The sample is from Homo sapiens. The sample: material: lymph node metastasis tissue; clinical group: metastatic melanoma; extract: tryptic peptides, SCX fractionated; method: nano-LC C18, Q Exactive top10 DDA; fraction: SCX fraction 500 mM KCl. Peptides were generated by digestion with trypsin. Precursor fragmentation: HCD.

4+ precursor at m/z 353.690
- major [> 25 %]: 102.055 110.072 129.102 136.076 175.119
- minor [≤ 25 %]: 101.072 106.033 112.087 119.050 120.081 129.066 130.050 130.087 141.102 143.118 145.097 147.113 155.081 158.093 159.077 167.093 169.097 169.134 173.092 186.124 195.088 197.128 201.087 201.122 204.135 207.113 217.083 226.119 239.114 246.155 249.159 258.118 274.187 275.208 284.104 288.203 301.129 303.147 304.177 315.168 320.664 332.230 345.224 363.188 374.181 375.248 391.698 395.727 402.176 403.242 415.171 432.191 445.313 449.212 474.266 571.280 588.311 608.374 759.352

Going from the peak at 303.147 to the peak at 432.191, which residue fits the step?
The observed gap, 129.044, agrees with the residue mass of glutamate (E), 129.043.

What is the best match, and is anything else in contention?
{"(+43.01)-MKETAEAYLGKK": 0.99}

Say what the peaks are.
136.076: Imm-Y
129.102: y_1-H2O
102.055: Imm-E
147.113: y_1
332.230: y_3
445.313: y_4
130.087: y_1-NH3
395.727: y_7-H2O++
608.374: y_5
303.147: b_2
432.191: b_3
275.208: y_2
415.171: b_3-NH3
258.118: b_4-H2O++

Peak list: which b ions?
b2 and b3.

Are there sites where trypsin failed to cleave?
The missed-cleavage count is 2, with no cut after K2 and K11.

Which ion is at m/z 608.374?
m/z 608.374 corresponds to y_5, i.e. the last 5 residues (YLGKK), charge 1+.

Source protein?
Endoplasmic reticulum chaperone BiP (HSPA5, P11021), residues 153 to 164.